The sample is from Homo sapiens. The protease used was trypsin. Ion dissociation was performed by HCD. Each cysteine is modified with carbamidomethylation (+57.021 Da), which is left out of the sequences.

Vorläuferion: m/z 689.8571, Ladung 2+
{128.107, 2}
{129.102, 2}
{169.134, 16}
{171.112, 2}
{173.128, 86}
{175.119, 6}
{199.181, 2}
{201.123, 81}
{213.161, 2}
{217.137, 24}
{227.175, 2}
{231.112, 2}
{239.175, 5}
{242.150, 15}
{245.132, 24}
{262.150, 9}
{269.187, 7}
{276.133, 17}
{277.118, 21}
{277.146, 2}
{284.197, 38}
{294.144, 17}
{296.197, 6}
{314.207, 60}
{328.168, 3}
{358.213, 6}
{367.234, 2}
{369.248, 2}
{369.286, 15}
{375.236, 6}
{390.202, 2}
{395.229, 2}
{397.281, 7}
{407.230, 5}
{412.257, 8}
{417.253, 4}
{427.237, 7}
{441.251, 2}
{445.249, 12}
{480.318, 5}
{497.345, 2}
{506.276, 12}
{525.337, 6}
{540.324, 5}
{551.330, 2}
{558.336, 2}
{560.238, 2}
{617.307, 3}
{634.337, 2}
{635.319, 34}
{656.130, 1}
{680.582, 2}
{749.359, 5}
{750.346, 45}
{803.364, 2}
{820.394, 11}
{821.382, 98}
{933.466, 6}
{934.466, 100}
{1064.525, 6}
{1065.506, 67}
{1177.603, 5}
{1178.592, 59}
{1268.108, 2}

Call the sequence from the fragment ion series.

For precursor m/z 689.8571 and charge 2+: neutral mass 1377.700 Da.

Take water plus a proton (19.018) as the start and read the y series from the C-terminus:
y1 175.119: +156.101 = R
y2 262.150: +87.031 = S
y3 375.236: +113.086 = L/I
y4 506.276: +131.040 = M
y5 635.319: +129.043 = possibly E
y6 750.346: +115.027 = D
y7 821.382: +71.036 = A
y8 934.466: +113.084 = L/I
y9 1065.506: +131.040 = M
y10 1178.592: +113.086 = L/I
Delta (MH+ - last y): 200.11 = a gap that could be L/I + S, or T + V

b series, read from the N-terminus, starting from a proton (1.007):
b2 201.123: +200.116 = a gap that could be L/I + S, or T + V
b3 314.207: +113.084 = L/I
b4 445.249: +131.042 = M
b5 558.336: +113.087 = L/I

Putting the steps together: [200.116]LMLAD[129.043]MLSR. This is not a full sequence. I and L are not distinguished.

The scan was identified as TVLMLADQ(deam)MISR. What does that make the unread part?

The gap of 200.116 is TV, calculated 200.116.
The gap of 129.043 is Q(deam), calculated 129.043.
Its calculated mass is 1377.700 Da, and the precursor gives 1377.700.

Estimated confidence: 99%
Explained peaks: 175.12 = y1+, 262.15 = y2+, 375.24 = y3+, 506.28 = y4+, 635.32 = y5+, 750.35 = y6+, 821.38 = y7+, 934.47 = y8+, 1065.51 = y9+, 1178.59 = y10+, 201.12 = b2+, 314.21 = b3+, 445.25 = b4+, 558.34 = b5+, 617.31 = y5-H2O+, 296.20 = b3-H2O+, 427.24 = b4-H2O+, 540.32 = b5-H2O+, 173.13 = a2+, 417.25 = a4+, 213.16 = internal VL, 217.14 = internal LM-CO, 245.13 = internal LM, 358.21 = internal LML